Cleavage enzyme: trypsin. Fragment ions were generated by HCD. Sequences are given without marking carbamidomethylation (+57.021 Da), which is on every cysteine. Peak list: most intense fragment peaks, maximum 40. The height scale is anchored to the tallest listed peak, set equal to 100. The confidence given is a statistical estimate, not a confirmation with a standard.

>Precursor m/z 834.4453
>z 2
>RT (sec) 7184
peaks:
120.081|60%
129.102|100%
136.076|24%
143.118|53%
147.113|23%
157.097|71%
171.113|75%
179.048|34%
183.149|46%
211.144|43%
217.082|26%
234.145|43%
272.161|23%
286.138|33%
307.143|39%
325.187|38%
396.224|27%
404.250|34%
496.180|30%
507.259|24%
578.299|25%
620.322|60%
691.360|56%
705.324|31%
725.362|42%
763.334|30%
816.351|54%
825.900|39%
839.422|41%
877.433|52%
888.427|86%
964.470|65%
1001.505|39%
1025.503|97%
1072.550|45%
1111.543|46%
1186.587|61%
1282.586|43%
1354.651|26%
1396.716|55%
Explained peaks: y(1) +K at 147.113; y(2) +C at 307.143; y(4) +SL at 507.259; y(5) +A at 578.299; y(6) +F at 725.362; y(7) +Y at 888.427; y(8) +L at 1001.505; y(9) +A at 1072.550; y(10) +N at 1186.587; y(12) +PL at 1396.716; b(2) +AV at 171.113; b(3) +T at 272.161; y(1)-H2O at 129.102; a(2) at 143.118; int. PLN at 325.187; int. PLNA at 396.224; imm. F at 120.081; imm. Y at 136.076
Best match: AVTPLNALYFASLCK
Confidence: near certain
Also possible: -
Elemental formula: C77H122N18O21S | Precursor error: +0.5 ppm | Intensity explained: 46% | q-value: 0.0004 | Termini: one end was not made by the enzyme